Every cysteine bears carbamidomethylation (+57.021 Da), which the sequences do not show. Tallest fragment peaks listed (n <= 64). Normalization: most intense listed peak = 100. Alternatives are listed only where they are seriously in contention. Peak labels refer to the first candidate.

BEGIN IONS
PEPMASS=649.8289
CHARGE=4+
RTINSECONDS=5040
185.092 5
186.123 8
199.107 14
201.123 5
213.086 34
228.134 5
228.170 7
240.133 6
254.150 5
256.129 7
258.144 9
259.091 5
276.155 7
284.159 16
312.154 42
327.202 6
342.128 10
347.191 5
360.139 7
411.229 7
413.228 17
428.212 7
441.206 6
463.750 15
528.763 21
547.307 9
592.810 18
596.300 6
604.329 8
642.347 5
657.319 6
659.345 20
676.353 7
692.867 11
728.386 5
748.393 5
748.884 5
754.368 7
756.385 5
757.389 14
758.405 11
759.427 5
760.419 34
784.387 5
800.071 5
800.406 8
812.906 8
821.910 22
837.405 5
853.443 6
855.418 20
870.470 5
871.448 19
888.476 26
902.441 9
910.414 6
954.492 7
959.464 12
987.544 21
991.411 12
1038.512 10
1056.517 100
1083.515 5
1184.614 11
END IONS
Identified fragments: 186.12 [internal-GK], 199.11 [b2], 201.12 [internal-TV], 228.13 [a3], 228.17 [internal-VK], 254.15 [internal-PGV], 256.13 [b3], 258.14 [y2-H2O], 259.09 [internal-EE], 276.16 [y2], 342.13 [internal-EET-H2O], 360.14 [internal-EET], 428.21 [b9²⁺], 528.76 [y10²⁺], 547.31 [y5], 592.81 [y11²⁺], 642.35 [y12²⁺], 657.32 [b13²⁺], 676.35 [y6], 692.87 [y13²⁺], 748.88 [y14-NH3²⁺], 756.39 [a8], 757.39 [y14²⁺], 784.39 [b8], 800.07 [y23³⁺], 800.41 [y23³⁺ isotope], 812.91 [y15-H2O²⁺], 821.91 [y15²⁺], 837.41 [b9-H2O], 855.42 [b9], 871.45 [y16²⁺], 902.44 [y8], 954.49 [b10], 959.46 [y9], 1038.51 [y10-H2O], 1056.52 [y10], 1184.61 [y11]
ID: TPGVGKEDAVEETVKPGPEEGTLEK
Confidence: 0.99
Elemental formula: C111H182N28O43
Intensity explained: 56%
Bonds covered: 15 of 24

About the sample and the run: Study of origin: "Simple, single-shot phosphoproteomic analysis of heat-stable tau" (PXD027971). Species in the dataset: Macaca mulatta and Rattus norvegicus. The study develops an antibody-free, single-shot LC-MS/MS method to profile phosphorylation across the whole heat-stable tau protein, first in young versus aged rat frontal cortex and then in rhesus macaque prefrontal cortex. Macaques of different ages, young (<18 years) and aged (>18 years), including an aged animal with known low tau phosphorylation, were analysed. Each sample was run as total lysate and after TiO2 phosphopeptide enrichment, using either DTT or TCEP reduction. Conditions of this sample: material: dorsolateral prefrontal cortex; time: 15.5 years of age; age group: young; extract: heat-stable fraction, total lysate (unenriched). Proteins were proteolysed with trypsin. The experiment used Q Exactive as its mass spectrometer.